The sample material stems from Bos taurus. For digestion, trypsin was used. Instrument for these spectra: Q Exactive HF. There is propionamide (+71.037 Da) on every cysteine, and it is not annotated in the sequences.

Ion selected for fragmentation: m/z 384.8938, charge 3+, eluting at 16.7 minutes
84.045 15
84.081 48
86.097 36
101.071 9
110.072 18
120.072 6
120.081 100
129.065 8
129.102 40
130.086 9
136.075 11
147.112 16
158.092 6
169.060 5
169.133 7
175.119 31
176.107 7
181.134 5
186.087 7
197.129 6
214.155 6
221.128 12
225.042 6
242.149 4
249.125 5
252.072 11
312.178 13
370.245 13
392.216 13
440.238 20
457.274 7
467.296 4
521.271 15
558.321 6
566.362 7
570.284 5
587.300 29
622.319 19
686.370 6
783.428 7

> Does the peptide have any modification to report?
The answer is no.

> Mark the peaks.
175.119 is y1, 312.178 is y2, 440.238 is y3, 587.300 is y4, 686.370 is y5, 783.428 is y6, 392.216 is y6^2, 370.245 is b3, 467.296 is b4, 566.362 is b5, 158.092 is y1-17, 570.284 is y4-17, 120.081 is b2-18^2, 169.133 is int. PV-28, 197.129 is int. PV, 214.155 is int. QL-28, 242.149 is int. QL, 84.045 is imm Q-17, 84.081 is imm K-17, 86.097 is imm L/I, 101.071 is imm Q, 110.072 is imm H

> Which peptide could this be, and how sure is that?
KQLPVFQHR (secure)

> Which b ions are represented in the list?
b3, b4 and b5.

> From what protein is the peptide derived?
Deaminated glutathione amidase (NIT1, Q32LH4), residues 307 to 315.

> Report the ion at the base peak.
m/z 120.081 is due to b2-18^2, that is, the first 2 residues (KQ), charge 2+ after loss of water.